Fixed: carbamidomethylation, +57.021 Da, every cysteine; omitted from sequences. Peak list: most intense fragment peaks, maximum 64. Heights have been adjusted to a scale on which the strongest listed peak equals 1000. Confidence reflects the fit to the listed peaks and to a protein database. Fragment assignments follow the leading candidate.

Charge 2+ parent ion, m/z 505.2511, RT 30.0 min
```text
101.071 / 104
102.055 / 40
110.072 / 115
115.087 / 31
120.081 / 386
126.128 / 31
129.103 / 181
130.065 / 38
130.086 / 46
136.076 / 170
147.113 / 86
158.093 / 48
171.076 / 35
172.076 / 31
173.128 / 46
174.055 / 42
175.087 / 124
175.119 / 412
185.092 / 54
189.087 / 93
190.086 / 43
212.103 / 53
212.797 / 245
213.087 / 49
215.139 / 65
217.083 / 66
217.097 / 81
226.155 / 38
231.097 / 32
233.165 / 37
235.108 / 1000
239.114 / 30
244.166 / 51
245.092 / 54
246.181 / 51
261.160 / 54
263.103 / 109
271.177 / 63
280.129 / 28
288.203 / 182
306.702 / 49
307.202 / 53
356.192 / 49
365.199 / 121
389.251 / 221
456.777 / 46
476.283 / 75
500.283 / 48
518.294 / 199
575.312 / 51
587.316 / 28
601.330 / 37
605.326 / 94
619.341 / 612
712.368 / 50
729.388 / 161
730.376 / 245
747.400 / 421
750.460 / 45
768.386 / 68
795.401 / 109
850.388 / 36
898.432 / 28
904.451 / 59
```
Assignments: y1+ +R = 175.119; y2+ +I = 288.203; y3+ +T = 389.251; y4+ +E = 518.294; y5+ +T = 619.341; y6+ +Q = 747.400; b2+ +DF = 263.103; y1-NH3+ = 158.093; y2-NH3+ = 271.177; y4-H2O+ = 500.283; y5-H2O+ = 601.330; y6-H2O+ = 729.388; y6-NH3+ = 730.376; y6-H2O++ = 365.199; b2-H2O+ = 245.092; a2+ = 235.108; internal TE-H2O = 213.087; internal TI = 215.139; internal TE = 231.097; immonium Q = 101.071; immonium E = 102.055; immonium F = 120.081
Peptide candidates:
1. DFQTETIR (prob. 99%)
Molecular formula: C43H68N12O16 | Intensity explained: 63% | Bonds covered: 6 of 7 | Order not shown by the fragments: D1-F2

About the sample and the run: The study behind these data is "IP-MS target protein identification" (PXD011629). The sample: material: SDS-PAGE gel band of immunoprecipitate; treatment: immunoprecipitation with monoclonal antibody; extract: antibody pull-down, in-gel digest. Protein digestion was performed with trypsin. Fragmentation used: HCD.